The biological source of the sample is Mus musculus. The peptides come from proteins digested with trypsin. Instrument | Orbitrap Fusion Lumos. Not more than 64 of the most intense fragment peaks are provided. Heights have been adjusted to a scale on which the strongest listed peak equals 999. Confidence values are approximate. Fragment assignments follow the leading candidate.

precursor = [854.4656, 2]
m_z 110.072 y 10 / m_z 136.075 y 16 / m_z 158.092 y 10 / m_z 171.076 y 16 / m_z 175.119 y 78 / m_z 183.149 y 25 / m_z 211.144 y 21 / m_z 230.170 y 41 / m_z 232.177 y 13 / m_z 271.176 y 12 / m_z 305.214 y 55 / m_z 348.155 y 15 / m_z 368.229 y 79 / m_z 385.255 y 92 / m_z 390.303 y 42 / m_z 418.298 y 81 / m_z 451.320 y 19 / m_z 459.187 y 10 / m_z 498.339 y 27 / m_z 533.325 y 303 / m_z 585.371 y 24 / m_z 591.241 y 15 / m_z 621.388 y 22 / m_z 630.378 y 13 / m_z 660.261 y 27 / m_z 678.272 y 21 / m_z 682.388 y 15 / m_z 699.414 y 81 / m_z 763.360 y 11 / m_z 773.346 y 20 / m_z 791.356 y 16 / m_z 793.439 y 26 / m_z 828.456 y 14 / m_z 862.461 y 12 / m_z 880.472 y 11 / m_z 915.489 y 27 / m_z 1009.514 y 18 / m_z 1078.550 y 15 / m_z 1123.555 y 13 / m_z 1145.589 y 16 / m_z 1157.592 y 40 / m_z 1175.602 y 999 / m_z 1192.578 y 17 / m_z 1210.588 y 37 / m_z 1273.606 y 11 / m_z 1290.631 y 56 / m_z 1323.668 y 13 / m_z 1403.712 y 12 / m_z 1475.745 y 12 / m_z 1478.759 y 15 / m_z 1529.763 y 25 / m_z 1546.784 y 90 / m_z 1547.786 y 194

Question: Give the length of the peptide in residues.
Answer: Peptide length = 12 residues.

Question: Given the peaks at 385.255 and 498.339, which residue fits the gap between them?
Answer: Taking the difference yields 113.084, in agreement with leucine or isoleucine (L/I), residue mass 113.084.

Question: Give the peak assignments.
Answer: 175.119 [y1 +R], 385.255 [y3 +PL], 498.339 [y4 +I], 585.371 [y5 +S], 699.414 [y6 +N], 828.456 [y7 +E], 915.489 [y8 +S], 1078.550 [y9 +Y], 1175.602 [y10 +P], 1290.631 [y11 +D], 418.298 [b1 +[TMTpro]-L], 533.325 [b2 +D], 630.378 [b3 +P], 793.439 [b4 +Y], 880.472 [b5 +S], 1009.514 [b6 +E], 1123.555 [b7 +N], 1210.588 [b8 +S], 1323.668 [b9 +I], 158.092 [y1-NH3], 271.176 [y2-NH3], 368.229 [y3-NH3], 682.388 [y6-NH3], 1157.592 [y10-H2O], 1273.606 [y11-NH3], 862.461 [b5-H2O], 1192.578 [b8-H2O], 390.303 [a1], 183.149 [internal-IP-CO], 211.144 [internal-IP], 348.155 [internal-PYS], 591.241 [internal-PYSEN], 678.272 [internal-PYSENS], 136.075 [imm. Y], 305.214 [whole tag]

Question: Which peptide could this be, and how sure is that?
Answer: [TMTpro]-LDPYSENSIPLR [0.99]

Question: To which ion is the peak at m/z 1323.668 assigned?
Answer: The identity of the m/z 1323.668 peak is b9: the first 9 residues (LDPYSENSI), charge 1+.

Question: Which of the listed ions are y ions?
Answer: y1, y3, y4, y5, y6, y7, y8, y9, y10 and y11.

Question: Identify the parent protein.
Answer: Protein-glutamine gamma-glutamyltransferase 2 (Tgm2, P21981), residues 533 to 544.